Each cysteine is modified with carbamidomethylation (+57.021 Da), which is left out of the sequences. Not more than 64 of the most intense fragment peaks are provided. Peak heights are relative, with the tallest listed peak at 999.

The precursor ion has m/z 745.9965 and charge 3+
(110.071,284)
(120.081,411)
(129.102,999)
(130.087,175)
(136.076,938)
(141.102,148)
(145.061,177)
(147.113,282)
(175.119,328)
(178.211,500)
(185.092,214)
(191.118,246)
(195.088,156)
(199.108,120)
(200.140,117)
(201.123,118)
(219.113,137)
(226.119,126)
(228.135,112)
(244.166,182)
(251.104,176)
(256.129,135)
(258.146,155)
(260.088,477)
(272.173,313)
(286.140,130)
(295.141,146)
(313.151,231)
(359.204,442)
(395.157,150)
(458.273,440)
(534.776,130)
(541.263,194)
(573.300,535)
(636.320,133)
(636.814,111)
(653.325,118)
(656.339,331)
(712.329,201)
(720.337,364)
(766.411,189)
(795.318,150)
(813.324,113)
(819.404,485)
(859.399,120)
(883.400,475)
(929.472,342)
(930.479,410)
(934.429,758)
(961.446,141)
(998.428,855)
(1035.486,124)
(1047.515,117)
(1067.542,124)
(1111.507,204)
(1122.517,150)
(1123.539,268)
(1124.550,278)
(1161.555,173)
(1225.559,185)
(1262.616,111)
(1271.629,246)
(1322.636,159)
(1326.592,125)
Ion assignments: 175.119 is y1 +R, 272.173 is y2 +P, 359.204 is y3 +S, 458.273 is y4 +V, 573.300 is y5 +D, 720.337 is y6 +M[+15.9949], 883.400 is y7 +Y, 998.428 is y8 +D, 1111.507 is y9 +I, 1225.559 is y10 +N, 1326.592 is y11 +T, 712.329 is y12++ +P, 145.061 is b2 +SG, 260.088 is b3 +D, 813.324 is b8, 656.339 is y6-CH4SO, 819.404 is y7-CH4SO, 934.429 is y8-CH4SO, 1047.515 is y9-CH4SO, 1161.555 is y10-CH4SO, 1262.616 is y11-CH4SO, 795.318 is b8-H2O, 286.140 is int TSP, 295.141 is int PTN-H2O, 313.151 is int PTN, 541.263 is int PTNID, 136.076 is immonium Y
Top hit: SGDYTTTSPTNIDYM[+15.9949]DVSPR, high
Error: +1.7 ppm
Residues the ladder does not order: S1-G2, Y4-S8

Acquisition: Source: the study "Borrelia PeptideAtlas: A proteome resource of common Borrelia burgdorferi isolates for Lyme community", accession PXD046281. Sample organism: Borreliella burgdorferi. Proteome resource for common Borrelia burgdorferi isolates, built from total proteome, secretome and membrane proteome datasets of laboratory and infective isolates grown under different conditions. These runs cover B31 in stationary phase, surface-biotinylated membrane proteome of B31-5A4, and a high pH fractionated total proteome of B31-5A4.